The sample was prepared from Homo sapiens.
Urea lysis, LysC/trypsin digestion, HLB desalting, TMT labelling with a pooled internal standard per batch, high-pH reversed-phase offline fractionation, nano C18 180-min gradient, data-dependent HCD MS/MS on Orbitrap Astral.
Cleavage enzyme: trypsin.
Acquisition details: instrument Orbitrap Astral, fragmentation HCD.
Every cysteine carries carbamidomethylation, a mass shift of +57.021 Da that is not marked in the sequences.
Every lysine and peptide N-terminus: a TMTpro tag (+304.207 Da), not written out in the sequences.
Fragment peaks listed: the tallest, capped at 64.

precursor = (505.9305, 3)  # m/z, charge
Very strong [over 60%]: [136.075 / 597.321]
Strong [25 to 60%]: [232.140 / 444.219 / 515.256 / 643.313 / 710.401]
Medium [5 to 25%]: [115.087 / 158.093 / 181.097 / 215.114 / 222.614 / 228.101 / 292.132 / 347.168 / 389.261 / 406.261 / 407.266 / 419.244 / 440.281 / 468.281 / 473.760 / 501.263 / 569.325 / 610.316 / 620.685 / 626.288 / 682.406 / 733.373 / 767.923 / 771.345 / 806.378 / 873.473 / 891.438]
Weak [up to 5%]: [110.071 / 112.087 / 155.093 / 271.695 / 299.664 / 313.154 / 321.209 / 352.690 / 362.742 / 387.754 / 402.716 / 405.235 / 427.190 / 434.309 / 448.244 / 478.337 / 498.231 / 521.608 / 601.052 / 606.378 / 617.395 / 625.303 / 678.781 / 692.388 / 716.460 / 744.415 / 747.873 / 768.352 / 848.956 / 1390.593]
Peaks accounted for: 232.140 [y2 +GR], 347.168 [y3 +D], 444.219 [y4 +P], 222.614 [y4++], 515.256 [y5 +A], 643.313 [y6 +Q], 806.378 [y7 +Y], 468.281 [b1 +Y], 597.321 [b2 +E], 710.401 [b3 +I], 873.473 [b4 +Y], 158.093 [y1-NH3], 215.114 [y2-NH3], 427.190 [y4-NH3], 498.231 [y5-NH3], 625.303 [y6-H2O], 626.288 [y6-NH3], 313.154 [y6-H2O++], 692.388 [b3-H2O], 440.281 [a1], 569.325 [a2], 682.406 [a3], 112.087 [imm. R-NH3], 136.075 [imm. Y]
Proposed peptide: YEIYQAPDGR
Estimated confidence: 0.99
Also possible: nothing close
Theoretical neutral mass: 1514.7690 Da
Error: +0.4 ppm
Intensity explained: 70%
Precursor neutral mass: 1514.770 Da